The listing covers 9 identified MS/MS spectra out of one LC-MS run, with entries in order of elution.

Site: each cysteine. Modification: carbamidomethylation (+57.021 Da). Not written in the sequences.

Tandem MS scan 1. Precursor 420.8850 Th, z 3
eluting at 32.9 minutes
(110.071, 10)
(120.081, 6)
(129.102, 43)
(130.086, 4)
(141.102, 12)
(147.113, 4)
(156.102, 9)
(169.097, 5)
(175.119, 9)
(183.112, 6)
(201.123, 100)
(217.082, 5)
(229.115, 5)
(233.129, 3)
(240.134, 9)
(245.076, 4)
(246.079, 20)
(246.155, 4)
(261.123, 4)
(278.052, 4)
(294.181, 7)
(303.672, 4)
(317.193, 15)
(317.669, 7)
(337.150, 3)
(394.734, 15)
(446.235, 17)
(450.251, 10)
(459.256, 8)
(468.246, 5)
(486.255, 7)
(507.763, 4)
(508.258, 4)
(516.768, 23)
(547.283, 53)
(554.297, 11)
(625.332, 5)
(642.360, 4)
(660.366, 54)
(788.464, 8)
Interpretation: N[Deamidated]IDEKLTEAAR
Confidence: high
Peak assignments:
(110.071, 10) <?>
(120.081, 6) <?>
(129.102, 43) <?>
(130.086, 4) <?>
(141.102, 12) <?>
(147.113, 4) <?>
(156.102, 9) <?>
(169.097, 5) <?>
(175.119, 9) <y1+>
(183.112, 6) <?>
(201.123, 100) <a2+>
(217.082, 5) <internal DE-CO>
(229.115, 5) <b2+>
(233.129, 3) <?>
(240.134, 9) <?>
(245.076, 4) <internal DE>
(246.079, 20) <?>
(246.155, 4) <y2+>
(261.123, 4) <?>
(278.052, 4) <?>
(294.181, 7) <?>
(303.672, 4) <?>
(317.193, 15) <y3+>
(317.669, 7) <?>
(337.150, 3) <?>
(394.734, 15) <y7++>
(446.235, 17) <y4+>
(450.251, 10) <y8-H2O++>
(459.256, 8) <y8++>
(468.246, 5) <?>
(486.255, 7) <internal IDEK>
(507.763, 4) <y9-H2O++>
(508.258, 4) <?>
(516.768, 23) <y9++>
(547.283, 53) <y5+>
(554.297, 11) <?>
(625.332, 5) <?>
(642.360, 4) <y6-H2O+>
(660.366, 54) <y6+>
(788.464, 8) <y7+>

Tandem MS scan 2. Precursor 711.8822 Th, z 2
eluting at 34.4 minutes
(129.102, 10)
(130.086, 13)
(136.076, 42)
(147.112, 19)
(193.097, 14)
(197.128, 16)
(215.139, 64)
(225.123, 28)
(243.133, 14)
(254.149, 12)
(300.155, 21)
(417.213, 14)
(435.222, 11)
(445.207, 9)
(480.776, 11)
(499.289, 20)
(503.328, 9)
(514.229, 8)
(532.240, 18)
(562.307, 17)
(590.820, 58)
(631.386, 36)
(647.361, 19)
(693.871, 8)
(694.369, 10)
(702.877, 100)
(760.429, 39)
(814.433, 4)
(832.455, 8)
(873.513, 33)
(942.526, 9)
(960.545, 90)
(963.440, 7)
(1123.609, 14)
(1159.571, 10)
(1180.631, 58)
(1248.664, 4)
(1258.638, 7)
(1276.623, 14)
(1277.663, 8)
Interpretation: ELGYSLEQRTVK
Confidence: high
Peak assignments:
(129.102, 10) <y1-H2O+>
(130.086, 13) <y1-NH3+>
(136.076, 42) <imm Y>
(147.112, 19) <y1+>
(193.097, 14) <?>
(197.128, 16) <?>
(215.139, 64) <a2+>
(225.123, 28) <b2-H2O+>
(243.133, 14) <b2+>
(254.149, 12) <?>
(300.155, 21) <b3+>
(417.213, 14) <?>
(435.222, 11) <?>
(445.207, 9) <b4-H2O+>
(480.776, 11) <y8++>
(499.289, 20) <?>
(503.328, 9) <y4+>
(514.229, 8) <?>
(532.240, 18) <b5-H2O+>
(562.307, 17) <y9++>
(590.820, 58) <y10++>
(631.386, 36) <y5+>
(647.361, 19) <y11++>
(693.871, 8) <?>
(694.369, 10) <?>
(702.877, 100) <p-H2O++>
(760.429, 39) <y6+>
(814.433, 4) <?>
(832.455, 8) <?>
(873.513, 33) <y7+>
(942.526, 9) <y8-H2O+>
(960.545, 90) <y8+>
(963.440, 7) <?>
(1123.609, 14) <y9+>
(1159.571, 10) <b10-H2O+>
(1180.631, 58) <y10+>
(1248.664, 4) <?>
(1258.638, 7) <b11-H2O+>
(1276.623, 14) <?>
(1277.663, 8) <?>

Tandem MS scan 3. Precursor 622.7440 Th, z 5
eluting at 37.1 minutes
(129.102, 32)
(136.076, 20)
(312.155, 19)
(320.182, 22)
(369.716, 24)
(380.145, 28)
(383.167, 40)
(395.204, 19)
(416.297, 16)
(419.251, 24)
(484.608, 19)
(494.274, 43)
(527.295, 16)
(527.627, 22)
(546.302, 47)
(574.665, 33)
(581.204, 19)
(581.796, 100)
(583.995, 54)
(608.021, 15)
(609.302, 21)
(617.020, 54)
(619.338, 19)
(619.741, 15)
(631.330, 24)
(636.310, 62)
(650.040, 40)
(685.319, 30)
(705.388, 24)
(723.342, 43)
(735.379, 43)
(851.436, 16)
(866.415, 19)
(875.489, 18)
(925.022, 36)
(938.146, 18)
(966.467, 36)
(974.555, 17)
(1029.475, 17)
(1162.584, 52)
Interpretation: [Gln->pyro-Glu]-QRDKKVVTKTFHGAGLVVPVDKNDVGYR
Confidence: high
Peak assignments:
(129.102, 32) <?>
(136.076, 20) <imm Y>
(312.155, 19) <internal PVD>
(320.182, 22) <b5++>
(369.716, 24) <b6++>
(380.145, 28) <?>
(383.167, 40) <b3+>
(395.204, 19) <y3+>
(416.297, 16) <?>
(419.251, 24) <b7++>
(484.608, 19) <b12+++>
(494.274, 43) <y4+>
(527.295, 16) <b14+++>
(527.627, 22) <b14+++ isotope>
(546.302, 47) <b15+++>
(574.665, 33) <?>
(581.204, 19) <?>
(581.796, 100) <y10++>
(583.995, 54) <b16+++>
(608.021, 15) <?>
(609.302, 21) <y5+>
(617.020, 54) <b17+++>
(619.338, 19) <p-NH3^5>
(619.741, 15) <?>
(631.330, 24) <y11++>
(636.310, 62) <?>
(650.040, 40) <b18+++>
(685.319, 30) <?>
(705.388, 24) <?>
(723.342, 43) <y6+>
(735.379, 43) <?>
(851.436, 16) <y7+>
(866.415, 19) <?>
(875.489, 18) <b16++>
(925.022, 36) <b17++>
(938.146, 18) <?>
(966.467, 36) <y8+>
(974.555, 17) <b18++>
(1029.475, 17) <?>
(1162.584, 52) <y10+>

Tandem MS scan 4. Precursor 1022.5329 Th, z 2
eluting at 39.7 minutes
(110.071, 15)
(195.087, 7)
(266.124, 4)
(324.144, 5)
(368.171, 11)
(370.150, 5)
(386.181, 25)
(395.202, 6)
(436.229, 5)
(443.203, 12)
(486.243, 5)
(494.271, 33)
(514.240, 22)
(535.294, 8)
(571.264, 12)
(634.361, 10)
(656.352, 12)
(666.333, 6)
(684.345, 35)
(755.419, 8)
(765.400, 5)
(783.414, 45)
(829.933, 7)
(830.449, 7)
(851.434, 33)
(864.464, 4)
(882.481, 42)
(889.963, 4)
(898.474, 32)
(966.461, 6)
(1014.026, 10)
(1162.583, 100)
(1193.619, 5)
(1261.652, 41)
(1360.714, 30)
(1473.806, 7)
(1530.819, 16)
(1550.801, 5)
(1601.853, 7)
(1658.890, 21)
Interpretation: TFHGAGLVVPVDKNDVGYR
Confidence: high
Peak assignments:
(110.071, 15) <imm H>
(195.087, 7) <internal HG>
(266.124, 4) <internal HGA>
(324.144, 5) <?>
(368.171, 11) <b3-H2O+>
(370.150, 5) <?>
(386.181, 25) <b3+>
(395.202, 6) <y3+>
(436.229, 5) <?>
(443.203, 12) <b4+>
(486.243, 5) <a5+>
(494.271, 33) <y4+>
(514.240, 22) <b5+>
(535.294, 8) <?>
(571.264, 12) <b6+>
(634.361, 10) <?>
(656.352, 12) <a7+>
(666.333, 6) <b7-H2O+>
(684.345, 35) <b7+>
(755.419, 8) <a8+>
(765.400, 5) <b8-H2O+>
(783.414, 45) <b8+>
(829.933, 7) <?>
(830.449, 7) <?>
(851.434, 33) <y7+>
(864.464, 4) <b9-H2O+>
(882.481, 42) <b9+>
(889.963, 4) <y17-NH3++>
(898.474, 32) <y17++>
(966.461, 6) <y8+>
(1014.026, 10) <p-NH3++>
(1162.583, 100) <y10+>
(1193.619, 5) <b12+>
(1261.652, 41) <y11+>
(1360.714, 30) <y12+>
(1473.806, 7) <y13+>
(1530.819, 16) <y14+>
(1550.801, 5) <b15+>
(1601.853, 7) <y15+>
(1658.890, 21) <y16+>

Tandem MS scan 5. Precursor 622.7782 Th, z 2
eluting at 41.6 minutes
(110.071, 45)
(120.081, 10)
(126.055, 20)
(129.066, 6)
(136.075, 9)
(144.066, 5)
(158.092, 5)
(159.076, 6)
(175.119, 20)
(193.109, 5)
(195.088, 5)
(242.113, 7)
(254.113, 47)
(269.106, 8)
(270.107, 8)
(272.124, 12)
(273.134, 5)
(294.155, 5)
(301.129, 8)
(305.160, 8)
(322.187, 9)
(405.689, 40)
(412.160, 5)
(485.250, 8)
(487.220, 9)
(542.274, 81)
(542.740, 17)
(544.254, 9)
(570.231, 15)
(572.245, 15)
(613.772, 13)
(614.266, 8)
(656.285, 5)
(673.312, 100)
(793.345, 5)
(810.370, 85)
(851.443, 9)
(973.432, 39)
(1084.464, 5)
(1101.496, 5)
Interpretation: [Acetyl]-TQYHMGYFR
Confidence: high
Peak assignments:
(110.071, 45) <imm H>
(120.081, 10) <imm F>
(126.055, 20) <?>
(129.066, 6) <?>
(136.075, 9) <imm Y>
(144.066, 5) <b1+>
(158.092, 5) <y1-NH3+>
(159.076, 6) <?>
(175.119, 20) <y1+>
(193.109, 5) <?>
(195.088, 5) <?>
(242.113, 7) <?>
(254.113, 47) <b2-H2O+>
(269.106, 8) <internal HM>
(270.107, 8) <?>
(272.124, 12) <b2+>
(273.134, 5) <internal YH-CO>
(294.155, 5) <?>
(301.129, 8) <internal YH>
(305.160, 8) <y2-NH3+>
(322.187, 9) <y2+>
(405.689, 40) <y6++>
(412.160, 5) <?>
(485.250, 8) <y3+>
(487.220, 9) <y7++>
(542.274, 81) <y4+>
(542.740, 17) <y8-NH3++>
(544.254, 9) <a4+>
(570.231, 15) <?>
(572.245, 15) <b4+>
(613.772, 13) <p-H2O++>
(614.266, 8) <p-NH3++>
(656.285, 5) <y5-NH3+>
(673.312, 100) <y5+>
(793.345, 5) <y6-NH3+>
(810.370, 85) <y6+>
(851.443, 9) <?>
(973.432, 39) <y7+>
(1084.464, 5) <y8-NH3+>
(1101.496, 5) <y8+>

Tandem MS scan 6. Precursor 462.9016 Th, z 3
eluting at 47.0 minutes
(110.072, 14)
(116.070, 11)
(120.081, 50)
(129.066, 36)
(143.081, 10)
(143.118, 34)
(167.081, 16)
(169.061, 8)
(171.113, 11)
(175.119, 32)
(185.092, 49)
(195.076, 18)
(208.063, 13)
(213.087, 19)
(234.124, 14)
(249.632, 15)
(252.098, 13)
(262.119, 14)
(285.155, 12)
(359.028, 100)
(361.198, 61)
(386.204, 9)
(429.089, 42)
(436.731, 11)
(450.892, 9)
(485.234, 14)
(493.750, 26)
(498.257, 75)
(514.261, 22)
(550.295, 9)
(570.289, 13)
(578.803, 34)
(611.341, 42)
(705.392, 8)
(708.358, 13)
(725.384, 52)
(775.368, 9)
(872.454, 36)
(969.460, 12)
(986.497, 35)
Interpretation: [Acetyl]-STGLNFNLHWR
Confidence: high
Peak assignments:
(110.072, 14) <imm H>
(116.070, 11) <?>
(120.081, 50) <imm F>
(129.066, 36) <?>
(143.081, 10) <?>
(143.118, 34) <internal GL-CO>
(167.081, 16) <?>
(169.061, 8) <?>
(171.113, 11) <internal GL>
(175.119, 32) <y1+>
(185.092, 49) <?>
(195.076, 18) <?>
(208.063, 13) <?>
(213.087, 19) <b2-H2O+>
(234.124, 14) <internal NF-CO>
(249.632, 15) <y3++>
(252.098, 13) <?>
(262.119, 14) <internal NF>
(285.155, 12) <internal GLN>
(359.028, 100) <?>
(361.198, 61) <y2+>
(386.204, 9) <y9+++>
(429.089, 42) <?>
(436.731, 11) <y6++>
(450.892, 9) <?>
(485.234, 14) <y7-NH3++>
(493.750, 26) <y7++>
(498.257, 75) <y3+>
(514.261, 22) <?>
(550.295, 9) <y8++>
(570.289, 13) <y9-NH3++>
(578.803, 34) <y9++>
(611.341, 42) <y4+>
(705.392, 8) <?>
(708.358, 13) <y5-NH3+>
(725.384, 52) <y5+>
(775.368, 9) <?>
(872.454, 36) <y6+>
(969.460, 12) <y7-NH3+>
(986.497, 35) <y7+>

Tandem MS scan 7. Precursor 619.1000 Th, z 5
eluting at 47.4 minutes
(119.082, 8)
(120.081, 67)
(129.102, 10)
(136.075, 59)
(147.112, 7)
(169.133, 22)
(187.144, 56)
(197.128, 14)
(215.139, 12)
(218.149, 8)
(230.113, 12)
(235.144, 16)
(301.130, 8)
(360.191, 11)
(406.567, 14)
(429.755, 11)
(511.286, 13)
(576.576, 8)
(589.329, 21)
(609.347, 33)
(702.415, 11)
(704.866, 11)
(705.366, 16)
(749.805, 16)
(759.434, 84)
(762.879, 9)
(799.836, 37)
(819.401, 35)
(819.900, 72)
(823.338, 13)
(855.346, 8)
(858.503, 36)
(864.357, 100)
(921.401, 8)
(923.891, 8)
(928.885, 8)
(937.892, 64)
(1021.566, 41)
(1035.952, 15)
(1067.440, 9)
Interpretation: TQYHMGYFRDSPDEFPVYVGINEAKK
Confidence: fairly high
Peak assignments:
(119.082, 8) <?>
(120.081, 67) <imm F>
(129.102, 10) <y1-H2O+>
(136.075, 59) <imm Y>
(147.112, 7) <y1+>
(169.133, 22) <internal PV-CO>
(187.144, 56) <?>
(197.128, 14) <internal PV>
(215.139, 12) <?>
(218.149, 8) <?>
(230.113, 12) <b2+>
(235.144, 16) <?>
(301.130, 8) <internal YH>
(360.191, 11) <internal PVY>
(406.567, 14) <y11+++>
(429.755, 11) <y8++>
(511.286, 13) <y9++>
(576.576, 8) <b14+++>
(589.329, 21) <y5+>
(609.347, 33) <y11++>
(702.415, 11) <y6+>
(704.866, 11) <?>
(705.366, 16) <?>
(749.805, 16) <?>
(759.434, 84) <y7+>
(762.879, 9) <?>
(799.836, 37) <b13++>
(819.401, 35) <?>
(819.900, 72) <?>
(823.338, 13) <?>
(855.346, 8) <b14-H2O++>
(858.503, 36) <y8+>
(864.357, 100) <b14++>
(921.401, 8) <?>
(923.891, 8) <?>
(928.885, 8) <b15-H2O++>
(937.892, 64) <b15++>
(1021.566, 41) <y9+>
(1035.952, 15) <b17++>
(1067.440, 9) <?>

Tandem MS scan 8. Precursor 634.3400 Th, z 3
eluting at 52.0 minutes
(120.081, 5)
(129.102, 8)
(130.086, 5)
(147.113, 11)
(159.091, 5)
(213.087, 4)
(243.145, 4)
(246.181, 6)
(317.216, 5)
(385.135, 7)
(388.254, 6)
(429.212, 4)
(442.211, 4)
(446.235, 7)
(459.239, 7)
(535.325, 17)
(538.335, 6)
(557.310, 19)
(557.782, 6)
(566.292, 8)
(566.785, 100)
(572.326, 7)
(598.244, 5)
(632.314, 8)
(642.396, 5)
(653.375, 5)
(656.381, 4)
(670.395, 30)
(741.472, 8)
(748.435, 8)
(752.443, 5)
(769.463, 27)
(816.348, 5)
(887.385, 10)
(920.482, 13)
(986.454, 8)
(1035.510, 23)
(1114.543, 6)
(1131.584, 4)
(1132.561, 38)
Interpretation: [Acetyl]-KNCIIVPNGDNVFAAVK
Confidence: fairly high
Peak assignments:
(120.081, 5) <imm F>
(129.102, 8) <y1-H2O+>
(130.086, 5) <y1-NH3+>
(147.113, 11) <y1+>
(159.091, 5) <?>
(213.087, 4) <?>
(243.145, 4) <?>
(246.181, 6) <y2+>
(317.216, 5) <y3+>
(385.135, 7) <?>
(388.254, 6) <y4+>
(429.212, 4) <?>
(442.211, 4) <?>
(446.235, 7) <?>
(459.239, 7) <?>
(535.325, 17) <y5+>
(538.335, 6) <?>
(557.310, 19) <?>
(557.782, 6) <y11-NH3++>
(566.292, 8) <y11++>
(566.785, 100) <?>
(572.326, 7) <?>
(598.244, 5) <?>
(632.314, 8) <?>
(642.396, 5) <?>
(653.375, 5) <?>
(656.381, 4) <?>
(670.395, 30) <?>
(741.472, 8) <?>
(748.435, 8) <y7+>
(752.443, 5) <?>
(769.463, 27) <?>
(816.348, 5) <?>
(887.385, 10) <?>
(920.482, 13) <y9+>
(986.454, 8) <?>
(1035.510, 23) <?>
(1114.543, 6) <y11-NH3+>
(1131.584, 4) <y11+>
(1132.561, 38) <?>

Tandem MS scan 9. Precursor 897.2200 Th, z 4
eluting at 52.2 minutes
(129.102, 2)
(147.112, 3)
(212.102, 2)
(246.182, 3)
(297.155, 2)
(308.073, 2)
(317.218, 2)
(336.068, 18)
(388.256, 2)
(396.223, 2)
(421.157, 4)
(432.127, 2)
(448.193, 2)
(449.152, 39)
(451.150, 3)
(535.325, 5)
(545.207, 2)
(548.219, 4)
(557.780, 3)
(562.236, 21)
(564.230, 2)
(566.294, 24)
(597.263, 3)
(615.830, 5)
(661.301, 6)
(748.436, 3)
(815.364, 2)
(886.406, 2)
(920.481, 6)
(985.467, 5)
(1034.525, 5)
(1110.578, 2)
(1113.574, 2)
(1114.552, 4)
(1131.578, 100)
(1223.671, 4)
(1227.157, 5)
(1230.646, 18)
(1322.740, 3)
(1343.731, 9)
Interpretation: DSPDELPVYVGINEAKKNCIIVPNGDNVFAAVK
Confidence: fairly high
Peak assignments:
(129.102, 2) <y1-H2O+>
(147.112, 3) <y1+>
(212.102, 2) <internal PN>
(246.182, 3) <y2+>
(297.155, 2) <?>
(308.073, 2) <?>
(317.218, 2) <y3+>
(336.068, 18) <?>
(388.256, 2) <y4+>
(396.223, 2) <?>
(421.157, 4) <?>
(432.127, 2) <?>
(448.193, 2) <?>
(449.152, 39) <?>
(451.150, 3) <?>
(535.325, 5) <y5+>
(545.207, 2) <?>
(548.219, 4) <?>
(557.780, 3) <y11-NH3++>
(562.236, 21) <?>
(564.230, 2) <?>
(566.294, 24) <y11++>
(597.263, 3) <internal PNGDNV>
(615.830, 5) <y12++>
(661.301, 6) <?>
(748.436, 3) <y7+>
(815.364, 2) <?>
(886.406, 2) <?>
(920.481, 6) <y9+>
(985.467, 5) <?>
(1034.525, 5) <y10+>
(1110.578, 2) <?>
(1113.574, 2) <y11-H2O+>
(1114.552, 4) <y11-NH3+>
(1131.578, 100) <y11+>
(1223.671, 4) <?>
(1227.157, 5) <y23-H2O++>
(1230.646, 18) <y12+>
(1322.740, 3) <?>
(1343.731, 9) <y13+>

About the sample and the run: This sample is of Homo sapiens origin. Digest: trypsin. Fragmented by HCD.